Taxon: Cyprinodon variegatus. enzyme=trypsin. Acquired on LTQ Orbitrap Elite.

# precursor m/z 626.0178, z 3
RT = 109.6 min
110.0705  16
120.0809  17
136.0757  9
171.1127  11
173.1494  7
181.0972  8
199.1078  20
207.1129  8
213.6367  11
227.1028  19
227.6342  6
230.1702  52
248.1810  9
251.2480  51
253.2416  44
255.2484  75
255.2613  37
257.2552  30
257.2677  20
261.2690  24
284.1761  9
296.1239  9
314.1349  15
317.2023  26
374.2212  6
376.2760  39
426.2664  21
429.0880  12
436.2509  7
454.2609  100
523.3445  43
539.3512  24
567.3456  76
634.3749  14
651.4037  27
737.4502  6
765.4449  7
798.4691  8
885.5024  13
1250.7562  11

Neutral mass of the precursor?
Applying (m/z − 1.00728) × 3 yields 1875.032 Da.

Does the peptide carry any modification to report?
Yes, it bears a TMT 6/10/11-plex tag on the N-terminus and a TMT 6/10/11-plex tag on K12.

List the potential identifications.
1) [+229.1629]-SHLPTPESFQFK[+229.1629]	0.99

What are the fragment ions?
454.2609 (b(2)); 567.3456 (b(3)); 230.1702 (whole tag); 523.3445 (y(2)); 376.2760 (y(1)); 651.4037 (y(3)); 317.2023 (b(1)); 539.3512 (a(3)); 426.2664 (a(2)); 199.1078 (internal-PT); 227.1028 (internal-PE); 120.0809 (imm F); 110.0705 (imm H); 314.1349 (internal-PES); 634.3749 (y(3)-NH3); 885.5024 (y(5)); 171.1127 (internal-PT-CO); 296.1239 (internal-PES-H2O); 284.1761 (b(3)²⁺); 798.4691 (y(4)); 181.0972 (internal-PT-H2O); 765.4449 (b(5)); 436.2509 (b(2)-H2O); 737.4502 (a(5)); 374.2212 (b(5)-H2O²⁺); 227.6342 (b(2)²⁺)

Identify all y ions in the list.
y1, y2, y3, y4 and y5.

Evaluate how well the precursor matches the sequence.
The error is +1.0 ppm relative to the theoretical m/z of 626.0172.

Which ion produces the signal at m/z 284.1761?
You are looking at b(3)²⁺ at m/z 284.1761, which corresponds to the first 3 residues (SHL), charge 2+.

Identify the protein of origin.
E1 ubiquitin-activating enzyme (A0A3Q2E156), residues 831 to 842; it is shared, with other genes numbering 1.